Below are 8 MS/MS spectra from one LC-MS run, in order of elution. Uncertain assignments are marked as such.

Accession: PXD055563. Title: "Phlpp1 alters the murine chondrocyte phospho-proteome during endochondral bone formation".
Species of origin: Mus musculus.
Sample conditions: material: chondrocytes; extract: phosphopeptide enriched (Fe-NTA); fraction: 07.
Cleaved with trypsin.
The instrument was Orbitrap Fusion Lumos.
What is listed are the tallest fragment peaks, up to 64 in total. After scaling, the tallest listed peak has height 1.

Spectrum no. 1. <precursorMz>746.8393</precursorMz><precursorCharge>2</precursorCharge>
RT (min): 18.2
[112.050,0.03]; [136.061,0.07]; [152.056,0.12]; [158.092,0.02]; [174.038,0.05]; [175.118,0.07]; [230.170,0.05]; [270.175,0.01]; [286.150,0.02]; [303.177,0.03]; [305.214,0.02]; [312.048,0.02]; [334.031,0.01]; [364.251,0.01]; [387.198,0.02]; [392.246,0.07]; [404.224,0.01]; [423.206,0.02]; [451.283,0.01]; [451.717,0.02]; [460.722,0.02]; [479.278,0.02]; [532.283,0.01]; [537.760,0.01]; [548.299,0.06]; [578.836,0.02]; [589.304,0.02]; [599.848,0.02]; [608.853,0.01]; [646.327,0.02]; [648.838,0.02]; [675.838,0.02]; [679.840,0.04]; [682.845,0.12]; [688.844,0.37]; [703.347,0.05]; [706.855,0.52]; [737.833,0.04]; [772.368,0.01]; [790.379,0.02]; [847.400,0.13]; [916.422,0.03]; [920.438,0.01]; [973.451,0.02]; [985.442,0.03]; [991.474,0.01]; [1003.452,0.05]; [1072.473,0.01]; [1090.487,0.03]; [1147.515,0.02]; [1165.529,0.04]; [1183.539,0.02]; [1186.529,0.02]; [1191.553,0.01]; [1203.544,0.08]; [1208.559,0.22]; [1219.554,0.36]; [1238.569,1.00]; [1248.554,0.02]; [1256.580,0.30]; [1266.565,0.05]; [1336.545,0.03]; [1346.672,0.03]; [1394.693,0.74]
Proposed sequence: (+304.21)-SSS(+79.97)GSGGGGATGAR
Posterior probability: 90%
Competing matches: none
From protein: CUE domain-containing protein 1 (Cuedc1, Q8R3V6) | Species: Mus musculus | Observed mass: 1491.664 Da | Order not shown by the fragments: G9-A10, G12-A13
Assigned peaks: y1 (175.118) | y3 (303.177) | y4 (404.224) | y6 (532.283) | y7 (589.304) | y8 (646.327) | y9 (703.347) | y10 (790.379) | y11 (847.400) | b1 (392.246) | b2 (479.278) | y1-NH3 (158.092) | y3-NH3 (286.150) | y4-NH3 (387.198) | y10-H2O (772.368) | y12-H3PO4 (916.422) | y13-H3PO4 (1003.452) | b3-H3PO4 (548.299) | b9-H3PO4 (920.438) | b10-H3PO4 (991.474) | a1 (364.251) | a2 (451.283) | p-H2O^2 (737.833) | intact tag (305.214)

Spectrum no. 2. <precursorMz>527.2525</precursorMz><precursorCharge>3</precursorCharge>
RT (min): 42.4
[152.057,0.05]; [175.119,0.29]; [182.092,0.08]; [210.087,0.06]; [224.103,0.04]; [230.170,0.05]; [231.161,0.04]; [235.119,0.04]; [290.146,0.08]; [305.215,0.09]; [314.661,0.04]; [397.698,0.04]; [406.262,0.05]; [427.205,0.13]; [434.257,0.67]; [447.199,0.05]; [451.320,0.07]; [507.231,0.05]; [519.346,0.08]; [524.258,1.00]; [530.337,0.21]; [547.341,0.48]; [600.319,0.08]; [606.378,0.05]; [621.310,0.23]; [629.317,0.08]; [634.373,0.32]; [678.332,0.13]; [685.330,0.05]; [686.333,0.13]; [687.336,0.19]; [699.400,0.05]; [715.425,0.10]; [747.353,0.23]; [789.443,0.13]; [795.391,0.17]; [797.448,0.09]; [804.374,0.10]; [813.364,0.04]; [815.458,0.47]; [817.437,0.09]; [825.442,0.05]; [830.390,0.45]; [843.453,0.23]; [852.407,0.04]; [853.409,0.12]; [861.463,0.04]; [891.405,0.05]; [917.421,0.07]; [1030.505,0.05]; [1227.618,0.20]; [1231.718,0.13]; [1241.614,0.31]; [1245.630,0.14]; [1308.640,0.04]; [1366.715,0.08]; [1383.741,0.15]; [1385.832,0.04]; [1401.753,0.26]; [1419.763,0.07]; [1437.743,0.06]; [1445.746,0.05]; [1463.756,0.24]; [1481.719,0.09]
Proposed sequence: (+304.21)-ELSTS(+79.97)GPPHDR
Posterior probability: 90%
Competing matches: (+304.21)-ELST(+79.97)SGPPHDR (10%)
These differ only in where the modification sits.
From protein: Interferon-induced, double-stranded RNA-activated protein kinase (Eif2ak2, Q03963) | Species: Mus musculus | Observed mass: 1578.736 Da | Order not shown by the fragments: T4-S5
Assigned peaks, taking the likeliest candidate: y1 (175.119) | y2 (290.146) | y3 (427.205) | y4 (524.258) | y5 (621.310) | y6 (678.332) | b1 (434.257) | b2 (547.341) | b3 (634.373) | y4-NH3 (507.231) | y7-H3PO4 (747.353) | b6-H3PO4 (861.463) | a1 (406.262) | a2 (519.346) | a3 (606.378) | int PH (235.119) | int PPHD (447.199) | intact tag (305.215)

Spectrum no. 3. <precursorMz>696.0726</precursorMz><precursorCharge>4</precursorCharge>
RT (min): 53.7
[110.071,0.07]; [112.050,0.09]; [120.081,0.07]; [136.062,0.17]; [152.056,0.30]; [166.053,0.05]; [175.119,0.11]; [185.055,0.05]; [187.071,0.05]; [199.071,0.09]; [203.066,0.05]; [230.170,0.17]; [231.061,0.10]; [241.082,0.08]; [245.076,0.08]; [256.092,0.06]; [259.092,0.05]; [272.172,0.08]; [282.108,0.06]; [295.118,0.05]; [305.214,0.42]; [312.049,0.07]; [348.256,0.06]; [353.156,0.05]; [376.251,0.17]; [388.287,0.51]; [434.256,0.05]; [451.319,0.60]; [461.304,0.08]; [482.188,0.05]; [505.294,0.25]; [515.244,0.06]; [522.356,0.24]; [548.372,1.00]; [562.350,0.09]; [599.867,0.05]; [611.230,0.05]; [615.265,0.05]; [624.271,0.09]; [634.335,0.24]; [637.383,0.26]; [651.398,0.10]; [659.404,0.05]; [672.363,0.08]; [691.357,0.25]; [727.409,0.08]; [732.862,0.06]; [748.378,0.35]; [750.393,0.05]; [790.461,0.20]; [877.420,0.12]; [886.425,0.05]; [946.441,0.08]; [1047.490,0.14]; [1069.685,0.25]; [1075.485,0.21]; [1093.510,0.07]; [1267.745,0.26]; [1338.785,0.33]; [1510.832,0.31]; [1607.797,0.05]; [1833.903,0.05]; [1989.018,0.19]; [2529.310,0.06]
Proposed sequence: (+304.21)-AEEGGES(+79.97)EGDAS(+79.97)EK(+304.21)DAK(+304.21)
Posterior probability: 99%
Competing matches: none
From protein: 17S U2 SnRNP complex component HTATSF1 (Htatsf1, Q8BGC0) | Species: Mus musculus | Observed mass: 2780.261 Da | Order not shown by the fragments: S7-S12
Assigned peaks: y1 (451.319) | y2 (522.356) | y3 (637.383) | y4 (1069.685) | y5^2 (599.867) | b1 (376.251) | b2 (505.294) | b3 (634.335) | b4 (691.357) | b5 (748.378) | b6 (877.420) | y6-H3PO4 (1267.745) | y7-H3PO4 (1338.785) | y8-H3PO4^2 (727.409) | y9-H3PO4 (1510.832) | b7-H3PO4 (946.441) | b8-H3PO4 (1075.485) | a1 (348.256) | int EG (187.071) | int EE-H2O (241.082) | int EE (259.092) | int EK(+304.21) (562.350) | intact tag (305.214)

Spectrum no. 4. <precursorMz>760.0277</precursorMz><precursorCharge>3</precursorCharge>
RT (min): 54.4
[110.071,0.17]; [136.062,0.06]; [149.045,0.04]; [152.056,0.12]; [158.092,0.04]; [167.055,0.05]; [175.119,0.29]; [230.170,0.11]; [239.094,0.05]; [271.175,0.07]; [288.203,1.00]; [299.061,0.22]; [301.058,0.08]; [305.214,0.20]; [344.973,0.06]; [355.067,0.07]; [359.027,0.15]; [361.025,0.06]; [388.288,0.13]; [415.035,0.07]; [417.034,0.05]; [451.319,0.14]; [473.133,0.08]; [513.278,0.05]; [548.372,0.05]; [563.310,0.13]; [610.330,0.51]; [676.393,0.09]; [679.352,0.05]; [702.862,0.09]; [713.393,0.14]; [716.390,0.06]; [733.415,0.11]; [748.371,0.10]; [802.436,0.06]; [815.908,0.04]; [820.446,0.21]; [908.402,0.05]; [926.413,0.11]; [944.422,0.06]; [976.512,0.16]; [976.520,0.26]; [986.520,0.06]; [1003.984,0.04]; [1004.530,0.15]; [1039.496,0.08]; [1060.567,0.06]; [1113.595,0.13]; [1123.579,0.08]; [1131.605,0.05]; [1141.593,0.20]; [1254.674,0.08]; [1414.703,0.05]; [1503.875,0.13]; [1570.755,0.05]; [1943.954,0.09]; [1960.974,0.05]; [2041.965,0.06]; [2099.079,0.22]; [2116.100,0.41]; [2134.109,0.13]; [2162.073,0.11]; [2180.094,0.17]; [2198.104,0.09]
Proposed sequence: (+304.21)-NSGLGSPSHLC(+57.02)SS(+79.97)PPGPSR
Posterior probability: 95%
Competing matches: none
From protein: RING finger protein unkempt homolog (Unk, Q8BL48) | Species: Mus musculus | Observed mass: 2277.061 Da | Order not shown by the fragments: N1-G3, P7-S8, S12-S13, P15-S18
Assigned peaks: y1 (175.119) | y5 (513.278) | y6 (610.330) | b3 (563.310) | b4 (676.393) | b5 (733.415) | b6 (820.446) | b8 (1004.530) | b9 (1141.593) | b10 (1254.674) | b11 (1414.703) | y1-NH3 (158.092) | y7-H3PO4 (679.352) | y9-H3PO4 (926.413) | y10-H3PO4 (1039.496) | b5-NH3 (716.390) | b6-H2O (802.436) | b8-H2O (986.520) | b9-H2O (1123.579) | b13-H3PO4 (1570.755) | a9 (1113.595) | H immonium (110.071) | intact tag (305.214)

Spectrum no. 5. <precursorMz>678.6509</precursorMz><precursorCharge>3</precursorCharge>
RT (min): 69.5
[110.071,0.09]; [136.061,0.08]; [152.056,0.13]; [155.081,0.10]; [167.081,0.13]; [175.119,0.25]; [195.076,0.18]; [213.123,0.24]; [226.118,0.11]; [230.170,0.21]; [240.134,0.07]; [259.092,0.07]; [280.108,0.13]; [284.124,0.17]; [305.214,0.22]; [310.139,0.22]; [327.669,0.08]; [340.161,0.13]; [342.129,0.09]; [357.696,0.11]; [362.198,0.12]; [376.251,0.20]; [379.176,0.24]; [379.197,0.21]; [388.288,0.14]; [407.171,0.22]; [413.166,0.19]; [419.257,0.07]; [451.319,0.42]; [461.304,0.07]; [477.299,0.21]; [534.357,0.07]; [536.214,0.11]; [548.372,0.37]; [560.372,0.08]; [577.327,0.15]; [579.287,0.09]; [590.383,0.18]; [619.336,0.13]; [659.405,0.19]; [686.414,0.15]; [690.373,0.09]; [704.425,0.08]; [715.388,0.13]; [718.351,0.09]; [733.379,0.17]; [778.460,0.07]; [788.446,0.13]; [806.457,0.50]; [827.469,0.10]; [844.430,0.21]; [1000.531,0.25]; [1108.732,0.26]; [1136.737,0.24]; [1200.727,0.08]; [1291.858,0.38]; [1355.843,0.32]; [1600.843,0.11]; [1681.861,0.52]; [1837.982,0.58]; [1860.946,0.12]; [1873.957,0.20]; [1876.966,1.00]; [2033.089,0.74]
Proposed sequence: (+304.21)-NEAGGLSLS(+79.97)PS(+79.97)PERR
Posterior probability: 70%
Competing matches: (+304.21)-NEAGGLS(+79.97)LSPS(+79.97)PERR (20%)
These differ only in where the modification sits.
From protein: Scavenger receptor class F member 2 (Scarf2, P59222) | Species: Mus musculus | Observed mass: 2032.931 Da
Assigned peaks, taking the likeliest candidate: y1 (175.119) | b1 (419.257) | b3 (619.336) | b5 (733.379) | y6-H3PO4^2 (362.198) | intact tag (305.214)

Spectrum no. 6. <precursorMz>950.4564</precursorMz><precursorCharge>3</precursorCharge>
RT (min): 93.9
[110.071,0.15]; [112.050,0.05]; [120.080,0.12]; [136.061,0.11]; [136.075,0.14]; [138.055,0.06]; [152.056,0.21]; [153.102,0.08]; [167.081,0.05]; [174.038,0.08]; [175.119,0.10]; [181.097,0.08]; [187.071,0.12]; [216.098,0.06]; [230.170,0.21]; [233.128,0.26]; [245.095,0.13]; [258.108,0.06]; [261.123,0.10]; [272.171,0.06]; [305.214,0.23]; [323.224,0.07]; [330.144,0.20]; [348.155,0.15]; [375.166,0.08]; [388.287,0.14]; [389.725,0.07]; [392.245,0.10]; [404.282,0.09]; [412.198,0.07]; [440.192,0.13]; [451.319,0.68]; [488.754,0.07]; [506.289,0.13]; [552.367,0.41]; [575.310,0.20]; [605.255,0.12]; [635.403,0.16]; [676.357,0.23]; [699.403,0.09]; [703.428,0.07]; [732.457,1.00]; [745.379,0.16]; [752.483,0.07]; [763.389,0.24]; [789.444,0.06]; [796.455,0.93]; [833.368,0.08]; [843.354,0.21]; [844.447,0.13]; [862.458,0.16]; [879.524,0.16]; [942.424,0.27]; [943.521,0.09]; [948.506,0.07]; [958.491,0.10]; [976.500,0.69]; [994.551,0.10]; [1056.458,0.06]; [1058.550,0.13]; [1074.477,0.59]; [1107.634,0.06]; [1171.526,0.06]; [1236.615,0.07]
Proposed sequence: (+304.21)-SNS(+79.97)TSVNPYSAGEIDFPM(+15.99)TK(+304.21)
Posterior probability: 90%
Competing matches: (+304.21)-SNST(+79.97)SVNPYSAGEIDFPM(+15.99)TK(+304.21) (5%)
These differ only in where the modification sits.
From protein: Pro-interleukin-16 (Il16, O54824) | Species: Mus musculus | Observed mass: 2848.347 Da | Order not shown by the fragments: S3-N7, Y9-I14
Assigned peaks, taking the likeliest candidate: y1 (451.319) | y2 (552.367) | y3 (699.403) | y4 (796.455) | y5 (943.521) | y6 (1058.550) | b1 (392.245) | b2 (506.289) | b7 (1074.477) | b8 (1171.526) | y3-CH4SO (635.403) | y4-CH4SO (732.457) | y4-H2O^2 (389.725) | y5-CH4SO (879.524) | y6-CH4SO (994.551) | y7-CH4SO (1107.634) | b3-H3PO4 (575.310) | b4-H3PO4 (676.357) | b5-H3PO4 (763.389) | b5-H2O (843.354) | b6-H3PO4 (862.458) | b6-H2O (942.424) | b7-H3PO4 (976.500) | b7-H2O (1056.458) | b9-H3PO4 (1236.615) | int GE (187.071) | int SAG (216.098) | int PY-CO (233.128) | int PM(+15.99) (245.095) | int AGE (258.108) | int PY (261.123) | int PYS-H2O (330.144) | int PYS (348.155) | int NPY (375.166) | int PYSAGE (605.255) | F immonium (120.080) | Y immonium (136.075) | intact tag (305.214)

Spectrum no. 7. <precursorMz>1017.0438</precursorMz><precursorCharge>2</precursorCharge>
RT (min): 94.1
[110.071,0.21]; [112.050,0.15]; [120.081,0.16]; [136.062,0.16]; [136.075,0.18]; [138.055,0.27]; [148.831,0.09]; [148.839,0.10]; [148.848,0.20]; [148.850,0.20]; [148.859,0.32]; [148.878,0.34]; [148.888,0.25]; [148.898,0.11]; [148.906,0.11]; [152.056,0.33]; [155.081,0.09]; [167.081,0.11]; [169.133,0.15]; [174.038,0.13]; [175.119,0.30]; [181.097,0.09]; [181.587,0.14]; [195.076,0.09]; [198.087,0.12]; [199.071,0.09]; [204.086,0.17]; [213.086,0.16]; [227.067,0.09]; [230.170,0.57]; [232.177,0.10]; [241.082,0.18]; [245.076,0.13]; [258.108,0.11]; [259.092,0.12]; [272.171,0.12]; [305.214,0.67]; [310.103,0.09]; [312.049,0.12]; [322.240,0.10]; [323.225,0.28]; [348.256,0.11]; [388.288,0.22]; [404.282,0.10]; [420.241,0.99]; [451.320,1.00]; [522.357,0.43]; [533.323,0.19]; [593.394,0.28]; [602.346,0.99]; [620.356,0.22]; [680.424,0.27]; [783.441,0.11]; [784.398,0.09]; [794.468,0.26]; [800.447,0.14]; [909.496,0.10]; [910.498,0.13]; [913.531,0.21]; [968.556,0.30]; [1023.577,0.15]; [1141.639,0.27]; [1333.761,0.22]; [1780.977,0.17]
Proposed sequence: (+304.21)-DLS(+79.97)PTLLDNSAAK(+304.21)
Posterior probability: 85%
Competing matches: (+304.21)-DLSPT(+79.97)LLDNSAAK(+304.21) (15%)
These differ only in where the modification sits.
From protein: CTTNBP2 N-terminal-like protein (Cttnbp2nl, Q99LJ0) | Species: Mus musculus | Observed mass: 2032.073 Da | Order not shown by the fragments: P4-L7
Assigned peaks, taking the likeliest candidate: y1 (451.320) | y2 (522.357) | y3 (593.394) | y4 (680.424) | y5 (794.468) | y6 (909.496) | y10 (1333.761) | b1 (420.241) | b2 (533.323) | b3-H3PO4 (602.346) | b5-H3PO4 (800.447) | b6-H3PO4 (913.531) | b8-H3PO4 (1141.639) | intact tag (305.214)

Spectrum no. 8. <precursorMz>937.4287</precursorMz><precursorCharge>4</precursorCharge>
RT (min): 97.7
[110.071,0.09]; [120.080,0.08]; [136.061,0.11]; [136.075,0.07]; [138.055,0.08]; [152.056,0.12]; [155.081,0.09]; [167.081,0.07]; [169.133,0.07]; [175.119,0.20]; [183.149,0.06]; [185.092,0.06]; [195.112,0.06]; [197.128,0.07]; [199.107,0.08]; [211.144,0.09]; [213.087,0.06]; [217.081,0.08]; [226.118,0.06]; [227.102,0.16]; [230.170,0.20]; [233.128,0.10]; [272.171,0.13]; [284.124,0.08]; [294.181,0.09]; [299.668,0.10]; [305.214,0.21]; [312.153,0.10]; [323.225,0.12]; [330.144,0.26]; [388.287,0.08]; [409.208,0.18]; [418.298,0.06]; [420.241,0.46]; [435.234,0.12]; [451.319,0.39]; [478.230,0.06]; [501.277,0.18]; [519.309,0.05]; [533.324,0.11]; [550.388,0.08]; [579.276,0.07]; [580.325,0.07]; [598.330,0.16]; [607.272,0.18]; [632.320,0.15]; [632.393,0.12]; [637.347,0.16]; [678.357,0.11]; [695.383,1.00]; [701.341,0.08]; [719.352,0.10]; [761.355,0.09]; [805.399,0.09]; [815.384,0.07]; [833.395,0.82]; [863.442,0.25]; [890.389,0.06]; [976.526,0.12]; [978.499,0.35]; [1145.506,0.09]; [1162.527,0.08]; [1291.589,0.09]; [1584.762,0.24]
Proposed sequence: (+304.21)-DPDSNPYSLLDTSEPEPPVDS(+79.97)EPGEPPPASAR
Posterior probability: 75%
Competing matches: (+304.21)-DPDSNPYS(+79.97)LLDTSEPEPPVDSEPGEPPPASAR (10%)
These differ only in where the modification sits.
From protein: RNA-binding protein FXR2 (Fxr2, Q9WVR4) | Species: Mus musculus | Observed mass: 3745.686 Da
Assigned peaks, taking the likeliest candidate: y1 (175.119) | y5 (501.277) | y6 (598.330) | y6^2 (299.668) | y7 (695.383) | y10 (978.499) | b1 (420.241) | b3 (632.320) | b4 (719.352) | b5 (833.395) | y6-H2O (580.325) | y7-NH3 (678.357) | y9-H2O (863.442) | y13-H3PO4 (1291.589) | y16-H3PO4 (1584.762) | b4-H2O (701.341) | b5-H2O (815.384) | b8-H2O (1162.527) | a5 (805.399) | int PG (155.081) | int PV-CO (169.133) | int PD-CO (185.092) | int PP (195.112) | int PV (197.128) | int EP-CO (199.107) | int PD (213.087) | int DT (217.081) | int EP (227.102) | int EPG (284.124) | int PPV (294.181) | int PVD (312.153) | int PPVD (409.208) | int PGEPP (478.230) | Y immonium (136.075) | intact tag (305.214)